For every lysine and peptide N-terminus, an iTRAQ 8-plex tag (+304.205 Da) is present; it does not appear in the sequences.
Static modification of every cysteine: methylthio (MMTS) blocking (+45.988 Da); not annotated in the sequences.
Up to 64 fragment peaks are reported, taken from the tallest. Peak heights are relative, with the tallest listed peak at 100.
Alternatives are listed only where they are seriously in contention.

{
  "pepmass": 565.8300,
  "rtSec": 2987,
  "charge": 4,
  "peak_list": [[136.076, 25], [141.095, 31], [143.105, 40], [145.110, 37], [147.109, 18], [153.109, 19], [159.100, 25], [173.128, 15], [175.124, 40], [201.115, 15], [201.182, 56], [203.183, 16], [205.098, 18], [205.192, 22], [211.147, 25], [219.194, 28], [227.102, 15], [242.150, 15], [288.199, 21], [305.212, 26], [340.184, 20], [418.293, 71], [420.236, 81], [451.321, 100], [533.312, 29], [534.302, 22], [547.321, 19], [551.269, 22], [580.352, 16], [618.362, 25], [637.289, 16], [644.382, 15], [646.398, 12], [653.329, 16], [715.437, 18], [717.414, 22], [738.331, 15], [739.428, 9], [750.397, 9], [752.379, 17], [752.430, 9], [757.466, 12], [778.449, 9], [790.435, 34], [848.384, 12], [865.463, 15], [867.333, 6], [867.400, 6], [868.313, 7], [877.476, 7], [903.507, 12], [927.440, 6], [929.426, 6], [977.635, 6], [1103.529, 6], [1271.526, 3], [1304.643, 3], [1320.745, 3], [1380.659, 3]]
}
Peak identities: 451.321 y1; 580.352 y2; 778.449 y4; 418.293 b1; 790.435 b4; 903.507 b5; 305.212 intact tag
First choice: LEENLPILQQPTEK, 0.90
Theoretical neutral mass: 2259.2936 Da
Error: -1.2 ppm
Intensity explained: 22%
Cleavages seen: 6 of 13
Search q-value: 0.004
Source protein: Perilipin-3 (PLIN3, O60664)
Location: 103-116
Organism: Homo sapiens
Residues whose order the peaks leave open: E2-N4, P6-Q10, P11-T12

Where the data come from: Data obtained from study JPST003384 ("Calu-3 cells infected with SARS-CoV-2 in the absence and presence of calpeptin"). The sample was obtained from Homo sapiens. Conditions of this sample: strain: Calu-3; material: cells. Enzyme used for proteolysis: trypsin. Instrument | TripleTOF 5600.